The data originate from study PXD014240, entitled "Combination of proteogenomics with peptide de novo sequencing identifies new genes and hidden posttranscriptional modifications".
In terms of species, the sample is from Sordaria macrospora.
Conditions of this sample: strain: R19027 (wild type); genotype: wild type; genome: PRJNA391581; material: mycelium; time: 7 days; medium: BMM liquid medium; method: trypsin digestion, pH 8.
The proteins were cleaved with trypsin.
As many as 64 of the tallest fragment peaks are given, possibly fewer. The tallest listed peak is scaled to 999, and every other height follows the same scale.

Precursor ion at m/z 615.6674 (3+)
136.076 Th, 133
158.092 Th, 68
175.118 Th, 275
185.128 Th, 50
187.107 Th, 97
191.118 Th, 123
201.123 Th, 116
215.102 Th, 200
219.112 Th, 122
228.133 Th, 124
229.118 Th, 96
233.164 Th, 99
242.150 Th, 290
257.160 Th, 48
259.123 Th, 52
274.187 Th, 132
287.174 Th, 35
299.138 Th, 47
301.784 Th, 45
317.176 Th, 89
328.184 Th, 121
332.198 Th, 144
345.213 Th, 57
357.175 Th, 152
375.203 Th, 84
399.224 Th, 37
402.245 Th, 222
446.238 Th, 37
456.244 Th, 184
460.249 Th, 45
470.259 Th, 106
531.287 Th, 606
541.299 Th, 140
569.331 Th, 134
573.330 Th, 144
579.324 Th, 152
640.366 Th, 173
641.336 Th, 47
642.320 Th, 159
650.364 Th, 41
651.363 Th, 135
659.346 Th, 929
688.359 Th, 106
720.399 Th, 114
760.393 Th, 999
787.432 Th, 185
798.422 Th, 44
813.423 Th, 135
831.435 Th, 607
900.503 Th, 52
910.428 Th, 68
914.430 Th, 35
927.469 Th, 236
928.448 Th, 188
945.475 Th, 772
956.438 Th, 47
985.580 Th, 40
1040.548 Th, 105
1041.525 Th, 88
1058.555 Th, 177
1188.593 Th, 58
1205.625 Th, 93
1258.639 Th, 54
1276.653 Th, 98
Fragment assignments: 175.12 y1; 274.19 y2; 402.25 y3; 531.29 y4; 659.35 y5; 760.39 y6; 831.44 y7; 945.48 y8; 1058.56 y9; 1205.63 y10; 1276.65 y11; 215.10 b2; 328.18 b3; 456.24 b4; 569.33 b5; 640.37 b6; 787.43 b7; 158.09 y1-17; 257.16 y2-17; 641.34 y5-18; 642.32 y5-17; 813.42 y7-18; 927.47 y8-18; 928.45 y8-17; 1040.55 y9-18; 1041.53 y9-17; 1188.59 y10-17; 187.11 a2; 185.13 int(IA); 191.12 int(AF-28); 201.12 int(DL-28); 219.11 int(AF); 228.13 int(LN); 229.12 int(DL); 242.15 int(LQ); 332.20 int(IAF); 357.18 int(DLQ); 375.20 int(FLN); 446.24 int(AFLN); 470.26 int(DLQI)
Best hit: VDLQIAFLNATQEQVR
ID confidence: 99%
Formula: C81H133N23O26
Monoisotopic mass: 1843.9792 Da
Matched intensity: 83%
Cleavages seen: 14 of 15
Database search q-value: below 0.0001
Organism: Sordaria macrospora
Precursor neutral mass: 1843.980 Da
Order not fixed by the main ion series: V1-D2